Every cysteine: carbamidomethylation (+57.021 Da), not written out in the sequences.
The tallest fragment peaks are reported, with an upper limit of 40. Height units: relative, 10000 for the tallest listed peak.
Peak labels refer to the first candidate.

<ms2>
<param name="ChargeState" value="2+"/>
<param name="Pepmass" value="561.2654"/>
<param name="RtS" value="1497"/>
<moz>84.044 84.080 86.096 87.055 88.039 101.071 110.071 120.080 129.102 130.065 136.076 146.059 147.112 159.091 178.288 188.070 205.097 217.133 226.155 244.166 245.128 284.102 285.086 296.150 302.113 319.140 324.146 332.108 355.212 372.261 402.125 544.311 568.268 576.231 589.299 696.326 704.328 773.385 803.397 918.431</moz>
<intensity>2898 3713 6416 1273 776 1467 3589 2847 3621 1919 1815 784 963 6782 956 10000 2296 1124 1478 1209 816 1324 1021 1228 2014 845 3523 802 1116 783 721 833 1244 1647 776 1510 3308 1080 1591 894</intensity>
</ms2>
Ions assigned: [(205.097, "y1 +W"), (319.140, "y2 +N"), (226.155, "b2 +KP"), (589.299, "b5 +FSE"), (704.328, "b6 +D"), (803.397, "b7 +V"), (302.113, "y2-NH3"), (355.212, "b3-H2O"), (332.108, "int. SED"), (576.231, "int. PFSED"), (84.044, "immonium E-H2O"), (84.080, "immonium K-NH3"), (87.055, "immonium N"), (88.039, "immonium D"), (120.080, "immonium F"), (159.091, "immonium W")]
Hits:
1) KPFSEDVNW: very high, 99%
Mods: none; Calculated mass: 1120.5189 Da; Precursor mass error: -2.4 ppm; Matched intensity: 41%; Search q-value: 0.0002; From protein: Secretogranin-1 (CHGB, P05060); Location: 574-582; Termini: one end was not made by the enzyme; Order taken from the database: K1-P2, F3-E5

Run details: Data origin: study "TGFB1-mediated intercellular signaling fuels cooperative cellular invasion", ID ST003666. The sample was sourced from Homo sapiens. Sample conditions: material: conditioned medium; strain: leader subpopulation. The peptides come from proteins digested with trypsin. Setup: Thermo Orbitrap Fusion Lumos Tribrid, HCD.